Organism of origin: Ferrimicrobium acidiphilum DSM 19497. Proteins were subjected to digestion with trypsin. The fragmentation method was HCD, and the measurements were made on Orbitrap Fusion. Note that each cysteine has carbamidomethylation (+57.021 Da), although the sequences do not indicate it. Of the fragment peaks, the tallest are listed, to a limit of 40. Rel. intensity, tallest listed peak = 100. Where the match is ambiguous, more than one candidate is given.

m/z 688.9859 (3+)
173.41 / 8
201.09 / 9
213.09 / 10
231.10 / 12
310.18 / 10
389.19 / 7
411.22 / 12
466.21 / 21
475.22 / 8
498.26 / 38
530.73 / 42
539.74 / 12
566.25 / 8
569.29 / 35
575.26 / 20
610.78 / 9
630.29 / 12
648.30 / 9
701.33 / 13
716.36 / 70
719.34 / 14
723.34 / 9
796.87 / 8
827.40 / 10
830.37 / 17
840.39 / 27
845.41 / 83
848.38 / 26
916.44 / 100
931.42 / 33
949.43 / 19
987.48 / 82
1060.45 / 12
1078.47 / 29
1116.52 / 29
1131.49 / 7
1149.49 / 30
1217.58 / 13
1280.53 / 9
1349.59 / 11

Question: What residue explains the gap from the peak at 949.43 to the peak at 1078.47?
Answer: The observed gap, 129.04, agrees with the residue mass of glutamate (E), 129.04.

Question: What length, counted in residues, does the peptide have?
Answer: It has 20 residues.

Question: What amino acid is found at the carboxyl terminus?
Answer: Lysine (K).

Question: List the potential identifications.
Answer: LAGM[+15.9949]TGTAETEAAEFASTYK - very high

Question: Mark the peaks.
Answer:
| m/z | ion |
|---|---|
| 201.09 | int. AE |
| 213.09 | int. ET-18 |
| 231.10 | int. ET |
| 310.18 | y2 |
| 389.19 | b4 |
| 411.22 | y3 |
| 498.26 | y4 |
| 569.29 | y5 |
| 630.29 | b7-18 |
| 648.30 | b7 |
| 701.33 | b8-18 |
| 716.36 | y6 |
| 719.34 | b8 |
| 830.37 | b9-18 |
| 845.41 | y7 |
| 848.38 | b9 |
| 916.44 | y8 |
| 931.42 | b10-18 |
| 949.43 | b10 |
| 987.48 | y9 |
| 1060.45 | b11-18 |
| 1078.47 | b11 |
| 1116.52 | y10 |
| 1131.49 | b12-18 |
| 1217.58 | y11 |
| 1349.59 | b14 |

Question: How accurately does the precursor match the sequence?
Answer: Computed m/z 688.9859, giving +0.1 ppm error.

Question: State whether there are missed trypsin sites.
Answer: None were missed.

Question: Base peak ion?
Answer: Assignment for m/z 916.44: y8, i.e. the last 8 residues (AEFASTYK), charge 1+.

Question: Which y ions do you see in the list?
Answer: y2, y3, y4, y5, y6, y7, y8, y9, y10 and y11.